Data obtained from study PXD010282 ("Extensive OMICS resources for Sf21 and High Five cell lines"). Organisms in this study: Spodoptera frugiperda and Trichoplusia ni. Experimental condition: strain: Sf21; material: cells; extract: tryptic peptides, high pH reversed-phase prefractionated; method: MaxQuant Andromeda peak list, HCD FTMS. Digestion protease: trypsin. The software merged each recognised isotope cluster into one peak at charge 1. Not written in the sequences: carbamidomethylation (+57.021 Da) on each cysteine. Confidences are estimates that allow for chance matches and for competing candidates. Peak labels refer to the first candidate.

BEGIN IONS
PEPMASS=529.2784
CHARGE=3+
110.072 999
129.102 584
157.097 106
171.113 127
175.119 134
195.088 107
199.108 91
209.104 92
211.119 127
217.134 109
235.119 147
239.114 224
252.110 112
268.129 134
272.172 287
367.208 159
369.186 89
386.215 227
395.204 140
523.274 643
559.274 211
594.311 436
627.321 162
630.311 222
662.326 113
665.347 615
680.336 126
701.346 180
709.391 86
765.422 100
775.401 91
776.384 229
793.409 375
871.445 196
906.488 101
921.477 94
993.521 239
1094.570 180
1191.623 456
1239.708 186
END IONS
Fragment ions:
110.07 → H immonium
129.10 → a2
157.10 → b2
171.11 → internal-PT-CO
175.12 → y1
199.11 → internal-PT
209.10 → internal-AH
211.12 → internal-TH-CO
235.12 → internal-HP
239.11 → internal-TH
252.11 → internal-HN
272.17 → y2
367.21 → a4
369.19 → y3-NH3
386.22 → y3
395.20 → b4
523.27 → y4
594.31 → y5
662.33 → b7-H2O
665.35 → y6
680.34 → b7
776.38 → y7-NH3
793.41 → prec++
906.49 → y8
921.48 → b9
993.52 → y9
1094.57 → y10
1191.62 → y11
Top candidate: GVTHPTSLQAAHNPR (prob. 99%)
Molecular formula: C67H108N24O21
Intensity explained: 80%
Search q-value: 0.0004